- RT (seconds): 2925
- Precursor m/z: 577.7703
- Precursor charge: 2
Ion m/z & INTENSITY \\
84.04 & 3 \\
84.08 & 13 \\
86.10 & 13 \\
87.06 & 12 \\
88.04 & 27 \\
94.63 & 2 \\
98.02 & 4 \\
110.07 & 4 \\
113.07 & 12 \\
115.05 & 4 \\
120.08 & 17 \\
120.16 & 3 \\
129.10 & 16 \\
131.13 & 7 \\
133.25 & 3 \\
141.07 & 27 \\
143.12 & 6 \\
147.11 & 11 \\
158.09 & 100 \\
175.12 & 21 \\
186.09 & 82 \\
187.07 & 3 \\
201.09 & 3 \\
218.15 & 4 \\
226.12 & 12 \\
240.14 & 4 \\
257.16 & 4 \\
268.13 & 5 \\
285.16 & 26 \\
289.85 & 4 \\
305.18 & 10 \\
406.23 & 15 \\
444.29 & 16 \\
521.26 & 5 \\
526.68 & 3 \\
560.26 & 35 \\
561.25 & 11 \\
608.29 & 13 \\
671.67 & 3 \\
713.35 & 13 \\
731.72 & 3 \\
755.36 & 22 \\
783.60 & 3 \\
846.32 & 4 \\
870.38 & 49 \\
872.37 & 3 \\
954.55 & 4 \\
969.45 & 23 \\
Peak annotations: imm(K-NH3) = 84.08 | a1 = 87.06 | imm(D) = 88.04 | imm(F) = 120.08 | y1-H2O = 129.10 | y1 = 147.11 | a2 = 158.09 | b2 = 186.09 | y2 = 218.15 | a3 = 257.16 | b3-NH3 = 268.13 | b3 = 285.16 | y3 = 305.18 | y4 = 406.23 | y5 = 521.26 | y6 = 608.29 | y7 = 755.36 | y8 = 870.38 | y9 = 969.45
Interpretation: NAVDFSDTSAK (99%)
Modified residues: none | Chemical formula: C48H75N13O20 | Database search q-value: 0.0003 | Precursor neutral mass: 1153.526 Da

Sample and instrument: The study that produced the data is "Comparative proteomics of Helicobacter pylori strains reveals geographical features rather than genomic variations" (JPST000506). Recorded for this sample: organism: Helicobacter pylori. The digestion used trypsin.